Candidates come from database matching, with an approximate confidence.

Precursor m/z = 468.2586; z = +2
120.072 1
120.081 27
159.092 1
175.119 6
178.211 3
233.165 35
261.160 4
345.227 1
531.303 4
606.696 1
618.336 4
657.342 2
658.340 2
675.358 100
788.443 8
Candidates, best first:
1. FIGSWGLR (99%)
Calculated monoisotopic mass: 934.5025 Da
Mass error: +0.2 ppm
Explained intensity: 97%
Bond coverage: 6 of 7
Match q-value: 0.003
Residues whose order the peaks leave open: G6-L7
Assignments: 675.36 -> y6+ | 233.17 -> a2+ | 120.08 -> imm(F) | 788.44 -> y7+ | 175.12 -> y1+ | 531.30 -> y4+ | 618.34 -> y5+ | 261.16 -> b2+ | 657.34 -> y6-H2O+ | 159.09 -> imm(W) | 345.23 -> y3+

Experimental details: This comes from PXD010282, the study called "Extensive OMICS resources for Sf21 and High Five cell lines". Species in the dataset: Spodoptera frugiperda and Trichoplusia ni. The sample: strain: High Five; material: cells; extract: tryptic peptides, high pH reversed-phase prefractionated; method: MaxQuant Andromeda peak list, HCD FTMS. The protein sample was treated with trypsin for digestion. The software merged each recognised isotope cluster into one peak at charge 1.